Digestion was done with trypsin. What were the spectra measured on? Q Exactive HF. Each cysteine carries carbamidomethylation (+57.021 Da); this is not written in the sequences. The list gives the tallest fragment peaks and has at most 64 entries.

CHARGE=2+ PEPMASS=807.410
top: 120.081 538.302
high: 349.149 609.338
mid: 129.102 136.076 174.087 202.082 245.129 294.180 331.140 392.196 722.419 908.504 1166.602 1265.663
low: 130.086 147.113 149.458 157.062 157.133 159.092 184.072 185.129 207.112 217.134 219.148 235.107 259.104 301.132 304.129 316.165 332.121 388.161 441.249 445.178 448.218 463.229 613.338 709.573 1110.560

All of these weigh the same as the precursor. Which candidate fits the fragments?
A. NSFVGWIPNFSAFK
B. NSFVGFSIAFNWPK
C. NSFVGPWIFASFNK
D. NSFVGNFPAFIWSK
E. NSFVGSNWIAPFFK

E

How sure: 99%
Assignments:
120.081,imm. F
129.102,y1-H2O
130.086,y1-NH3
147.113,y1
157.133,IA-CO internal
159.092,imm. W
174.087,a2
184.072,b2-H2O
185.129,IA internal
202.082,b2
207.112,SF-CO internal
217.134,PF-CO internal
235.107,SF internal
245.129,PF internal
259.104,GSN internal
294.180,y2
301.132,NW internal
316.165,APF internal
331.140,b3-H2O
332.121,b3-NH3
349.149,b3
388.161,SNW internal
392.196,PFF internal
441.249,y3
448.218,b4
463.229,APFF internal
538.302,y4
609.338,y5
722.419,y6
908.504,y7
1166.602,y10
1265.663,y11